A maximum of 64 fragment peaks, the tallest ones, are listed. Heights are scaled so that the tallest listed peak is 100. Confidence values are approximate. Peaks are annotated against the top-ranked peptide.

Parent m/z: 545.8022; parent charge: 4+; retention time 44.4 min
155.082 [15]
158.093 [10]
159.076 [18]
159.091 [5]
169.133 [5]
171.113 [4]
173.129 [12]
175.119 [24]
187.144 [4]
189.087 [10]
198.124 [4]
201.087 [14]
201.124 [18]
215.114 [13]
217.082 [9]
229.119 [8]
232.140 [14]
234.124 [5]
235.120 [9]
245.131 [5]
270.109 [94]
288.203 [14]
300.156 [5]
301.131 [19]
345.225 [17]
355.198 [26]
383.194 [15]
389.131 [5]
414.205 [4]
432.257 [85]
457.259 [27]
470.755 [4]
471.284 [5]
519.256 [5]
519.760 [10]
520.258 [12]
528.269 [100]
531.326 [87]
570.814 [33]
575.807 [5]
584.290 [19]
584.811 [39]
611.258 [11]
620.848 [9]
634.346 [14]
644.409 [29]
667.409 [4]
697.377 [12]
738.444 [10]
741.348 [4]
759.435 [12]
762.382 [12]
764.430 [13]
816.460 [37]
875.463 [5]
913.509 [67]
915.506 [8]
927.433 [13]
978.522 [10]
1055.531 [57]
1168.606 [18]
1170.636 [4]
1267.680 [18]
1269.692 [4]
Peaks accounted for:
155.08	PG internal
158.09	b2 2+
159.08	AS internal
159.09	W immonium
171.11	VA internal
173.13	SI-CO internal
175.12	y1
201.12	SI internal
215.11	y2-NH3
229.12	DI internal
232.14	y2
270.11	PGD internal
345.23	y3
355.20	PVAS internal
383.19	PGDI internal
389.13	ASDD internal
432.26	y4
457.26	y9 2+
470.76	b8 2+
471.28	b3
519.26	b9-H2O 2+
519.76	b9-NH3 2+
520.26	b9-NH3 2+ isotope
528.27	b9 2+
531.33	y5
575.81	b10-H2O 2+
584.81	b10 2+
620.85	y12 2+
634.35	b11 2+
644.41	y6
667.41	b5
738.44	b6
759.44	y7
816.46	y8
913.51	y9
1055.53	b9
1168.61	b10
1267.68	b11
Match: KWRPVASDDIVPGDIVSIGR, almost certain
Modifications: none; Bond coverage: 16 of 19; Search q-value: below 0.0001; Taxon: Mus musculus

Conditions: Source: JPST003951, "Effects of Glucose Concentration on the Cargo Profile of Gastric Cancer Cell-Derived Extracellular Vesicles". Derived from Mus musculus. The study asks how glucose availability shapes the cargo of extracellular vesicles released by gastric cancer cells. GAN-KP mouse gastric cancer cells were cultured in normal glucose, high glucose or long-term high glucose (a model of chronic diabetes), and EVs from the conditioned media were profiled by proteomics and transcriptomics. Recorded for this sample: strain: GAN-KP gastric cancer cells; material: extracellular vesicles from conditioned medium. Enzyme used for proteolysis: trypsin. Run on Q Exactive.